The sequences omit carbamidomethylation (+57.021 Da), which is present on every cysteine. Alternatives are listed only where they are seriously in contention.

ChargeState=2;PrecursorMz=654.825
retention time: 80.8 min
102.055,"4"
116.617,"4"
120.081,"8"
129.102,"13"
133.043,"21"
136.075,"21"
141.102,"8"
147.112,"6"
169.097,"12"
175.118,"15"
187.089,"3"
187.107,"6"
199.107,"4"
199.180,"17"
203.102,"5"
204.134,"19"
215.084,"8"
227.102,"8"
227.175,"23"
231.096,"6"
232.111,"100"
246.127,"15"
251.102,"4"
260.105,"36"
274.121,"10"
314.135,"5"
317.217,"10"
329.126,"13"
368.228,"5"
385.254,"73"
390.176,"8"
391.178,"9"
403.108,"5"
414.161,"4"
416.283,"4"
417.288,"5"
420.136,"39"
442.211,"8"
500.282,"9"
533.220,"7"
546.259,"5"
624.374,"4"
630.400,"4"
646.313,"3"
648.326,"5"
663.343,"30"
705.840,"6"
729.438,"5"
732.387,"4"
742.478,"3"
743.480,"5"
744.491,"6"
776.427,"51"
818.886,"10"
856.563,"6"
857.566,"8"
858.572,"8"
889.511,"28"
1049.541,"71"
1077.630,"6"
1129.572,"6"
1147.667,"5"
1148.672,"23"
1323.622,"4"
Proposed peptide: CVCIIYDPLR
Assignment confidence: 99%
Elemental formula: C57H93N15O16S2; Theoretical neutral mass: 1307.6366 Da; Bonds covered: 7 of 9
Annotation: 133.04 = a1, 136.08 = Y immonium, 175.12 = y1, 199.18 = internal II-CO, 227.18 = internal II, 232.11 = a2, 246.13 = internal CI-CO, 260.11 = b2, 274.12 = internal CI, 368.23 = y3-NH3, 385.25 = y3, 420.14 = b3, 500.28 = y4, 533.22 = b4, 663.34 = y5, 776.43 = y6, 889.51 = y7, 1049.54 = y8

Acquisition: This sample is of Marchantia polymorpha origin. Sample conditions: run type: fraction series; material: thallus with rhizoids; pooled conditions: Tak-1, Tak-2, Mpfer-1, Mpmri-1; extract: strong cation exchange fractionation; fraction: SCX fraction 7. Proteins were cut into peptides with trypsin. MS instrument: Q Exactive Plus | fragmentation: HCD.